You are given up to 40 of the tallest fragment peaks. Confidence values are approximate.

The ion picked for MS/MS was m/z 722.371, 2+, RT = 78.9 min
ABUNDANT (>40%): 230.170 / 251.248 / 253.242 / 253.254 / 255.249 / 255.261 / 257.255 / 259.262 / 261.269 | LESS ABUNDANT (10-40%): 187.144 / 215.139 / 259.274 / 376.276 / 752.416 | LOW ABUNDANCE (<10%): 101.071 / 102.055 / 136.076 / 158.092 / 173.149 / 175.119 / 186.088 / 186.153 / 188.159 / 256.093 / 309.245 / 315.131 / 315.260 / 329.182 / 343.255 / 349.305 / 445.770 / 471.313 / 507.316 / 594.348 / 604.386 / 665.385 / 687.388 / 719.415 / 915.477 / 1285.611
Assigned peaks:
y1 +K[+229.1629]	376.276
y2 +M	507.316
y3 +S	594.348
y4 +A	665.385
y5 +S	752.416
y6 +Y	915.477
b2 +TI	215.139
b3 +N	329.182
a2	187.144
immonium E	102.055
immonium Y	136.076
cleaved tag	230.170
Putative IDs:
1. TINAEYSASMK[+229.1629] (0.90)
Modified residues: a TMT 6/10/11-plex tag on K11
Formula: C59[13C]4H103N14[15N]O21S
Bonds covered: 8 of 10
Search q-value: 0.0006
Source protein: VWFD domain-containing protein (MGAL_10B075027, A0A8B6DL53)
Protein's organism: Mytilus galloprovincialis

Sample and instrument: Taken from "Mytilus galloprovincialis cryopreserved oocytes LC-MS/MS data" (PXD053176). Taxonomy: Mytilus galloprovincialis. Conditions of this sample: material: oocytes; multiplexed conditions: seawater control, DMSO 1.5 M, ethylene glycol 1.5 M, each cryoprotectant with flash freezing or monitored slow freezing; fraction: 3. The digesting enzyme was trypsin. The peptides were measured on LTQ Orbitrap Elite.